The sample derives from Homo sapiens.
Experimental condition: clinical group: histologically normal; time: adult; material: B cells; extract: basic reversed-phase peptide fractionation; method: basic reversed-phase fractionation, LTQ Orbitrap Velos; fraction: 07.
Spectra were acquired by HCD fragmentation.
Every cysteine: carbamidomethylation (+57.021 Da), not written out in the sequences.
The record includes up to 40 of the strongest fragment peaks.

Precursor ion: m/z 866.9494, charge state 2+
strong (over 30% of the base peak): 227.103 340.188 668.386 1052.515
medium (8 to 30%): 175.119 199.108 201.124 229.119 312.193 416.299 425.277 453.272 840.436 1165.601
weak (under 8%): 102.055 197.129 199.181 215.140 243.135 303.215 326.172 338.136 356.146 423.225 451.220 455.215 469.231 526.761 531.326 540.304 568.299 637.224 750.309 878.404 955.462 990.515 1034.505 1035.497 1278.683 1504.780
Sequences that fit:
- VEPEILPDGDHDLKR	firm, 99%
PTMs: none; Explained intensity: 92%; Cleavages seen: 12 of 14; Precursor neutral mass: 1731.884 Da
Ion assignments:
mz,ion
102.055,immonium E
175.119,y1
199.108,internal EP-CO
201.124,a2
215.140,internal EI-CO
227.103,internal EP
229.119,b2
243.135,internal EI
303.215,y2
326.172,b3
338.136,internal EPE-H2O
340.188,internal PEI
356.146,internal EPE
416.299,y3
453.272,internal PEIL
455.215,b4
469.231,y8-H2O^2+
526.761,y9^2+
531.326,y4
540.304,a5
568.299,b5
637.224,internal PDGDHD
668.386,y5
840.436,y7
955.462,y8
1034.505,y9-H2O
1035.497,y9-NH3
1052.515,y9
1165.601,y10
1278.683,y11
1504.780,y13